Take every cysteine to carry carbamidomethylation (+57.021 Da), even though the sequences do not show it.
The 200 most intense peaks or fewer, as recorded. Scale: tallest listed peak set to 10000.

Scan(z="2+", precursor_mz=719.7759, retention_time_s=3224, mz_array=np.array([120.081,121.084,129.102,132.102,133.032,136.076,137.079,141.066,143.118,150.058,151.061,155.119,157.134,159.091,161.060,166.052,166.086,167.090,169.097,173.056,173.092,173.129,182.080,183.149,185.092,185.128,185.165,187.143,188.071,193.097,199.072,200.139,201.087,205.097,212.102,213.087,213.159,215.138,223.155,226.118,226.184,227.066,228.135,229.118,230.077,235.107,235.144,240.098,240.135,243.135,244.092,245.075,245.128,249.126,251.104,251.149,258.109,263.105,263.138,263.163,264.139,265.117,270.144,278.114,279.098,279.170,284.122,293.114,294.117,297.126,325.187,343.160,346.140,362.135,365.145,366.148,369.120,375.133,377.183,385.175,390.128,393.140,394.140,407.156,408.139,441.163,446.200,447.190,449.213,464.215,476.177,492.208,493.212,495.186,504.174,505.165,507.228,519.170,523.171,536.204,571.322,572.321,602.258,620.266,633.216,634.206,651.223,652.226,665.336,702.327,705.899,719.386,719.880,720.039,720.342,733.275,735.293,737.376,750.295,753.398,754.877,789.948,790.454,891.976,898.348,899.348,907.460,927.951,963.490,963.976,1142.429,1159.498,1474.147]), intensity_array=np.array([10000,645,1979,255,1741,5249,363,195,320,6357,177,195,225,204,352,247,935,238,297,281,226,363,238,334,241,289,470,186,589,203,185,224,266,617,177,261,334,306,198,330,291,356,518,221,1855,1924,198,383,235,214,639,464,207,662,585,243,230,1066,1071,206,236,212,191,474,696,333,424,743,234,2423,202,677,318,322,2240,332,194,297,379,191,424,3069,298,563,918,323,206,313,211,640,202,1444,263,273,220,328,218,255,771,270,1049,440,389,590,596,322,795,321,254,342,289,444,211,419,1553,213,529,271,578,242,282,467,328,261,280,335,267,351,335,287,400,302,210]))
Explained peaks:
150.06 → y1+ +M
297.13 → y2+ +F
173.06 → b2+ +DG
230.08 → b3+ +G
393.14 → b4+ +Y
492.21 → b5+ +V
620.27 → b6+ +Q
735.29 → b7+ +D
898.35 → b8+ +Y
1142.43 → b10+ +ED
394.14 → y3-H2O+
375.13 → b4-H2O+
602.26 → b6-H2O+
365.15 → a4+
464.22 → a5+
200.14 → internal VQ-CO
227.07 → internal ED-H2O
228.14 → internal VQ
235.14 → internal YV-CO
244.09 → internal QD
245.08 → internal ED
251.10 → internal DY-CO
263.14 → internal YV
265.12 → internal YE-CO
278.11 → internal GGY
279.10 → internal DY
293.11 → internal YE
343.16 → internal VQD
377.18 → internal GGYV
390.13 → internal DYE-H2O
407.16 → internal QDY
408.14 → internal DYE
120.08 → immonium F
136.08 → immonium Y
121.08 → immonium F M+1
137.08 → immonium Y M+1
151.06 → y1+ M+1
264.14 → internal YV M+1
294.12 → internal YE M+1
366.15 → a4+ M+1
493.21 → b5+ M+1
Proposed sequence: DGGYVQDYEDFM [confident]
Elemental formula: C63H83N13O24S
Explained intensity: 57%
Bonds covered: 9 of 11
Source protein: Eukaryotic translation initiation factor 3 subunit J (EIF3J, O75822)
Position in protein: 247-258
Observed mass: 1437.537 Da

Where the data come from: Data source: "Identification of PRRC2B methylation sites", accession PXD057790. The sample was sourced from Homo sapiens. The sample: strain: HEK 293T; extract: chymotrypsin digest. The proteins were cleaved with chymotrypsin. Fragmentation: HCD; instrument: Q Exactive.